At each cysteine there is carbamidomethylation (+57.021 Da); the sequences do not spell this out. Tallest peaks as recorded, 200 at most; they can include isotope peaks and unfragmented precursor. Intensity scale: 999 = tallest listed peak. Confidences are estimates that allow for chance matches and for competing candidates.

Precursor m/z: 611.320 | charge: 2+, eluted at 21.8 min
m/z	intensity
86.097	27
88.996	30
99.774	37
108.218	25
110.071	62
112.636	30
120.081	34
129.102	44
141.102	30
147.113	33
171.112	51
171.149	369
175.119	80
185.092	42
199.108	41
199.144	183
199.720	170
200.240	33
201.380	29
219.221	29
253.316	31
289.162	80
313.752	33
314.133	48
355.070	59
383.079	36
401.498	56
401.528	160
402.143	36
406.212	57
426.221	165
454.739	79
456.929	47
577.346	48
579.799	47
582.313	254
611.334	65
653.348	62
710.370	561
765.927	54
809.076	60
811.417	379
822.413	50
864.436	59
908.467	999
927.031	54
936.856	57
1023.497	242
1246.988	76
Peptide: VVDPTGAGVHGGR
Certainty: 99%
Modifications: none
Chemical formula: C51H84N18O17
Calculated mass: 1220.6262 Da
Cleavages seen: 9 of 12
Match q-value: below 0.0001
Protein: Glucosidase II subunit alpha (G4M039)
Position in protein: 878-890
Taxon: Schistosoma mansoni
Order not fixed by the main ion series: G8-V9
Annotation: 175.12 y1, 289.16 y3, 426.22 y4, 582.31 y6, 653.35 y7, 710.37 y8, 811.42 y9, 406.21 y9^2, 908.47 y10, 454.74 y10^2, 1023.50 y11, 199.14 b2, 171.15 a2, 171.11 int PT-CO, 199.11 int PT, 314.13 int DPT, 110.07 imm. H

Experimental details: The origin of the sample is Schistosoma mansoni. Conditions of this sample: material: esophageal fragment; time: adult, 45 days after mouse infection. Cleavage enzyme: trypsin.